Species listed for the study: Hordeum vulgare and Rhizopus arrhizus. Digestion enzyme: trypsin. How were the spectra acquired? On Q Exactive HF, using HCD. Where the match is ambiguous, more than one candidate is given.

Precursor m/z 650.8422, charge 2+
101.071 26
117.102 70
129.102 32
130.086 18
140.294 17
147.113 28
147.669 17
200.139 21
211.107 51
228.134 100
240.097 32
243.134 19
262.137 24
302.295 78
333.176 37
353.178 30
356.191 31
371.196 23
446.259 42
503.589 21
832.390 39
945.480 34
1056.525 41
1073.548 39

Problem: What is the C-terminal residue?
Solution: Residue: lysine (K).

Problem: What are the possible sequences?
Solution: VQQLEQELADK [0.99]

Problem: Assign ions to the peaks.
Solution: 101.071: immonium Q, 129.102: y1-H2O, 130.086: y1-NH3, 147.113: y1, 200.139: a2, 211.107: b2-NH3, 228.134: b2, 243.134: int LE, 262.137: y2, 333.176: y3, 356.191: b3, 446.259: y4, 832.390: y7, 945.480: y8, 1056.525: y9-NH3, 1073.548: y9

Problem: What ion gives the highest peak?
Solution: m/z 228.134 is identified as b2, representing the first 2 residues (VQ), charge 1+.

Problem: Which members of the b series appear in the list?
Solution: b2 and b3.